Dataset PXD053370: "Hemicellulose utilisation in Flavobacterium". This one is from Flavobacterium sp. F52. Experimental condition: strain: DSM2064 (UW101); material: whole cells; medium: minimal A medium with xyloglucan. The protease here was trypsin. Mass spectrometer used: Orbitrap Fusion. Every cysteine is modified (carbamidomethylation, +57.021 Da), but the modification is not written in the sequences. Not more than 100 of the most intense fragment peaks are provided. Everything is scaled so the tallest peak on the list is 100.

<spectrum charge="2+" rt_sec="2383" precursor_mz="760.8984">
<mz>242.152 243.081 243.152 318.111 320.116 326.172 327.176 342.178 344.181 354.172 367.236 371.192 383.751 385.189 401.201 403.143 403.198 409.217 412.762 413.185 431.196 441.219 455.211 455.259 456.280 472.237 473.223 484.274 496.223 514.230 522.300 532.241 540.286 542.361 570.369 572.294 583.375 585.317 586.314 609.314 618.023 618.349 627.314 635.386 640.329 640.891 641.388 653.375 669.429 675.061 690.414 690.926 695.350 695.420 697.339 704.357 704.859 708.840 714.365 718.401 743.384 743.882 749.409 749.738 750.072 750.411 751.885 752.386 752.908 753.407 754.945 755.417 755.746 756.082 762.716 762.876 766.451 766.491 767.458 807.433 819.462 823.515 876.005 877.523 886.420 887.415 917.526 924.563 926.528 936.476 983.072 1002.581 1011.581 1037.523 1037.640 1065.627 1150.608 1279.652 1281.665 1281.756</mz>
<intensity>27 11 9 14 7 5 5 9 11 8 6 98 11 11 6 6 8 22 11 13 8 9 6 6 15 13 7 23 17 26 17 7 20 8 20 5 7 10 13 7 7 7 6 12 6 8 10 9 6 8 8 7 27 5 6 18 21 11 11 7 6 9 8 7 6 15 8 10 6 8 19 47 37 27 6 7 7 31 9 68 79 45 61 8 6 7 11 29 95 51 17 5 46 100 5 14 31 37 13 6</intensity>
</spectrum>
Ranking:
* IQEITEGDILSFR (secure)
Elemental formula: C67H109N17O23
Calculated monoisotopic mass: 1519.7882 Da
Mass error: -3.9 ppm
Order taken from the database: S11-R13
Fragment assignments: 1037.523 is y9 | 371.192 is b3 | 807.433 is y7 | 936.476 is y8 | 1279.652 is y11 | 1150.608 is y10 | 242.152 is b2 | 695.350 is y12-18^2+ | 484.274 is b4 | 409.217 is y3 | 704.859 is y12^2+ isotope | 704.357 is y12^2+ | 522.300 is y4 | 750.411 is y6 | 456.280 is a4 | 472.237 is internal QEIT | 635.386 is y5 | 714.365 is b6 | 344.181 is internal EIT | 585.317 is b5 | 752.386 is prec-17^2+ | 473.223 is internal EITE | 887.415 is b8 isotope | 640.329 is y11^2+ | 886.420 is b8 | 697.339 is b6-17 | 403.143 is internal TEGD | 401.201 is internal ITEG | 326.172 is internal EIT-18
Likely also present: EMGLTIEEVDKLTGPVIGRPK/3 at m/z 761.41, with 318.111 is b3 | 431.196 is b4 | 532.241 is b5 | 570.369 is y5 | 766.491 is y7 | 823.515 is y8 | 924.563 is y9 | 1037.640 is y10